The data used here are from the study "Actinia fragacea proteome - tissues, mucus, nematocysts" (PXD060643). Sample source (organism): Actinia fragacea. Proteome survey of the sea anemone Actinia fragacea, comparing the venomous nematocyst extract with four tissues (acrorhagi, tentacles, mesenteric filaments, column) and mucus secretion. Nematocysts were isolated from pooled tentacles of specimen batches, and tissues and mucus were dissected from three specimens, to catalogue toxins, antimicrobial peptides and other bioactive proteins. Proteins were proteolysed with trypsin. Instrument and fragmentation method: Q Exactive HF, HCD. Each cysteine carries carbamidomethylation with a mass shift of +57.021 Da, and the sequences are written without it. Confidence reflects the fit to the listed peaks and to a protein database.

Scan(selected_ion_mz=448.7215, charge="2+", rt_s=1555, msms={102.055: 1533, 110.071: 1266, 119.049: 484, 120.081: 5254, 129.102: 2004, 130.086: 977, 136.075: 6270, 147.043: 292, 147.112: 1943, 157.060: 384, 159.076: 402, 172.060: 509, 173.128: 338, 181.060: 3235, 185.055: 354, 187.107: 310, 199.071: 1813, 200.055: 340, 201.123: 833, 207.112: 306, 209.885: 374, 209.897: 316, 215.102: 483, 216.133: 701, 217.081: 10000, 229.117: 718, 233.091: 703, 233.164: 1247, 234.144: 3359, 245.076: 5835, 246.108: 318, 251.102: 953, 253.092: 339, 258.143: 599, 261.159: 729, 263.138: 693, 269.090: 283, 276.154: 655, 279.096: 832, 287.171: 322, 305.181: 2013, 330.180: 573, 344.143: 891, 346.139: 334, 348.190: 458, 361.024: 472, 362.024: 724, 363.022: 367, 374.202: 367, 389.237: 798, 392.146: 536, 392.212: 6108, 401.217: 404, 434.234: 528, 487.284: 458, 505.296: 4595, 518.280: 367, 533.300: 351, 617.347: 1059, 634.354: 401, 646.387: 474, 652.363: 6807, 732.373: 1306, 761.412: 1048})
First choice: DEFLSASK, firm, 99%
Mods: none | Calculated mass: 895.4287 Da | Matched intensity: 65% | Backbone bonds with an ion: 6 of 7 | Source protein: Nucleobindin-2-like (LOC116300255, A0A6P8IEY0) | Position in protein: 301-308 | Order not shown by the fragments: D1-E2
Fragment matches: 102.055: imm E; 120.081: imm F; 129.102: y1-H2O; 130.086: y1-NH3; 147.112: y1; 159.076: internal-SA; 173.128: internal-LS-CO; 201.123: internal-LS; 216.133: y2-H2O; 217.081: a2; 233.164: internal-FL-CO; 234.144: y2; 245.076: b2; 246.108: internal-SAS; 261.159: internal-FL; 287.171: y3-H2O; 305.181: y3; 330.180: internal-FLS-H2O; 348.190: internal-FLS; 374.202: y4-H2O; 392.146: b3; 392.212: y4; 487.284: y5-H2O; 505.296: y5; 634.354: y6-H2O; 652.363: y6